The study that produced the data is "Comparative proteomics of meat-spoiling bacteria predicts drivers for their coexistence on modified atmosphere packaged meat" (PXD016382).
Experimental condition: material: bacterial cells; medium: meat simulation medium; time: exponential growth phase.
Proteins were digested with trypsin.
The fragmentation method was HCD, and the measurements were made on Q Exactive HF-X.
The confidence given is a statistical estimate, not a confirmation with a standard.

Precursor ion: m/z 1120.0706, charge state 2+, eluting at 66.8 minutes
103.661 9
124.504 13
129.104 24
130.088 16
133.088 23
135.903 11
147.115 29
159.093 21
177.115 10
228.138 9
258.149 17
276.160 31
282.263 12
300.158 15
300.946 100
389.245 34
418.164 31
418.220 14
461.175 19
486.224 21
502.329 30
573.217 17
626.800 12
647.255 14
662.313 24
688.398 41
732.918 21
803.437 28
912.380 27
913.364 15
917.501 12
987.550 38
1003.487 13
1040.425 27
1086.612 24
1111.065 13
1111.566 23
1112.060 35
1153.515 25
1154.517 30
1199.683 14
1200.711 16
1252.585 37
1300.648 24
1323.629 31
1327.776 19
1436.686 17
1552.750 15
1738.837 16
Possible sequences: {"(-17.03)-QFSDWQHQLVALDADILEK": 0.50, "(-17.03)-QFSDWQHQLVAIDADILEK": 0.50}
I/L variants: identical fragment masses.
Measured neutral mass: 2238.127 Da
Peak identities (top candidate):
129.104	y1-18
130.088	y1-17
147.115	y1
159.093	imm. W
258.149	y2-18
276.160	y2
300.158	internal ALD
389.245	y3
461.175	b4
502.329	y4
626.800	b10^2
647.255	b5
662.313	b11^2
688.398	y6
732.918	y13^2
803.437	y7
912.380	b7
987.550	y9
1040.425	b8
1086.612	y10
1111.065	p-18^2
1111.566	p-17^2
1112.060	p-17^2 13C
1153.515	b9
1154.517	b9 13C
1199.683	y11
1252.585	b10
1323.629	b11
1327.776	y12
1436.686	b12